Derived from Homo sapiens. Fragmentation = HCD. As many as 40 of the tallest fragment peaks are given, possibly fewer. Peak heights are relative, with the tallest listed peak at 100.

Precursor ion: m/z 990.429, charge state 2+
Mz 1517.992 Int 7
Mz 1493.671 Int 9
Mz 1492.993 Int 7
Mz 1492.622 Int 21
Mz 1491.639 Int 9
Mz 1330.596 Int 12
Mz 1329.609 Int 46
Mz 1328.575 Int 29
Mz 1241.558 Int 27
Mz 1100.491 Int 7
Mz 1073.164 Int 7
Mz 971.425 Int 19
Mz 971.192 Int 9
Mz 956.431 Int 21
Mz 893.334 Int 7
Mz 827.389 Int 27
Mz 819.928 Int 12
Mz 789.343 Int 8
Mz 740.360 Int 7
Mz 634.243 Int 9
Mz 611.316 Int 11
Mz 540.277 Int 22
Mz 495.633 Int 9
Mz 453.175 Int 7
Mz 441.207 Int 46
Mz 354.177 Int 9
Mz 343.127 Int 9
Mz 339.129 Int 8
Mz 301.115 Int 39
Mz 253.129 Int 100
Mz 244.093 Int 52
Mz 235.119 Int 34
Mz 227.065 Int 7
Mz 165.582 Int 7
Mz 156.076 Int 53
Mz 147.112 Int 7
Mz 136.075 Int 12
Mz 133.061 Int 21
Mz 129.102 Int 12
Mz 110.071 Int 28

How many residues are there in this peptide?
Length: 19 residues.

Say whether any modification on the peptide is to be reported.
None.

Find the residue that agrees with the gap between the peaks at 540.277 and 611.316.
The difference is 71.039, which corresponds to alanine (A), residue mass 71.037.

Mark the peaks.
156.08 (y1) | 253.13 (y2) | 354.18 (y3) | 441.21 (y4) | 540.28 (y5) | 611.32 (y6) | 740.36 (y7) | 827.39 (y8) | 956.43 (y9) | 1241.56 (y12) | 1491.64 (y14) | 244.09 (b2) | 301.12 (b3) | 235.12 (y2-H2O) | 227.07 (b2-NH3) | 634.24 (b6-H2O) | 893.33 (b9-H2O) | 110.07 (H immonium) | 136.08 (Y immonium)

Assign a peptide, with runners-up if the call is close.
- DQGSTYSGDLESEAVSTPH: 99%

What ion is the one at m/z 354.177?
Peak at m/z 354.177, assigned y3: the last 3 residues (TPH), charge 1+.